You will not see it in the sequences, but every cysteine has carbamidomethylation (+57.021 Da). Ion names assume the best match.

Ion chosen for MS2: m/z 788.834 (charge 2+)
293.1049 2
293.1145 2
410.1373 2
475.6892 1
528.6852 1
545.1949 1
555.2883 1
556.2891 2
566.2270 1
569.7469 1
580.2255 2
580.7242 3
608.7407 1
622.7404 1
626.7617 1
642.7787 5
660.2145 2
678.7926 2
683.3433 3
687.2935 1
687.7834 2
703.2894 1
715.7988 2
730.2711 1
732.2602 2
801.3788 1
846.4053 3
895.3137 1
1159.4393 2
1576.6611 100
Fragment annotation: {"293.11": "b2", "545.19": "b4", "555.29": "y5", "580.23": "b10^2", "642.78": "y12^2", "660.21": "b5", "683.34": "y7", "687.29": "b12^2", "715.80": "b13^2", "846.41": "y8", "1159.44": "b10", "1576.66": "precursor"}
Call: YEDHDAYGAHTLGQ (99%)
Chemical formula: C68H93N19O25; Share of listed intensity explained: 83%; Backbone bonds with an ion: 9 of 13; Protein match: Vitamin B12 receptor (CCNA_01826, A0A0H3C7I0); Protein positions: 396-409; Observed mass: 1575.653 Da; Cleavage: one end was not made by the enzyme

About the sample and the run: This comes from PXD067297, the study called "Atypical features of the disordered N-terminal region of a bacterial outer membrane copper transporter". Organism of origin: Caulobacter vibrioides NA1000. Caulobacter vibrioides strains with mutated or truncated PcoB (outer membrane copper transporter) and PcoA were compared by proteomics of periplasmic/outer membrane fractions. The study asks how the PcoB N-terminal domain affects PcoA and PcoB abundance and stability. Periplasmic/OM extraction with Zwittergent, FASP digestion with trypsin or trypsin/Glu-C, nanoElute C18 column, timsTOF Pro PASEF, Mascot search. The protein sample was treated with trypsin for digestion. The measurements were made on timsTOF Pro.